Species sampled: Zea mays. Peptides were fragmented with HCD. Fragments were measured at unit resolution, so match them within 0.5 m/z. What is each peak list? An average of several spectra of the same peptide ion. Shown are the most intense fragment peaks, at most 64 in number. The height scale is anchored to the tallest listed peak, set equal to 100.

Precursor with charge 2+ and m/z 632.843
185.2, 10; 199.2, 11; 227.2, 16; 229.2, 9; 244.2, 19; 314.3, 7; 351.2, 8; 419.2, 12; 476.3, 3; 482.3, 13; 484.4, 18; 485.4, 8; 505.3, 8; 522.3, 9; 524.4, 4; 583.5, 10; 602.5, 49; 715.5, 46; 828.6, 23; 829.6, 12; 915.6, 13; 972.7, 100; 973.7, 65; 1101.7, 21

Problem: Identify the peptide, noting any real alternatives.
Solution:
- YEGSLLIVENK | 99%

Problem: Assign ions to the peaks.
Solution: 244.2 (y2-NH3), 419.2 (b4-H2O), 522.3 (a5), 602.5 (y5), 715.5 (y6), 828.6 (y7), 829.6 (y7 isotope), 915.6 (y8), 972.7 (y9), 973.7 (y9 isotope), 1101.7 (y10)

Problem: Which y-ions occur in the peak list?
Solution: y5, y6, y7, y8, y9 and y10.

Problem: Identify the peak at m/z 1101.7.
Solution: The annotation at m/z 1101.7 is y10, which stands for the last 10 residues (EGSLLIVENK), charge 1+.

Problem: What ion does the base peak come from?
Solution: m/z 972.7 is labelled y9, which refers to the last 9 residues (GSLLIVENK), charge 1+.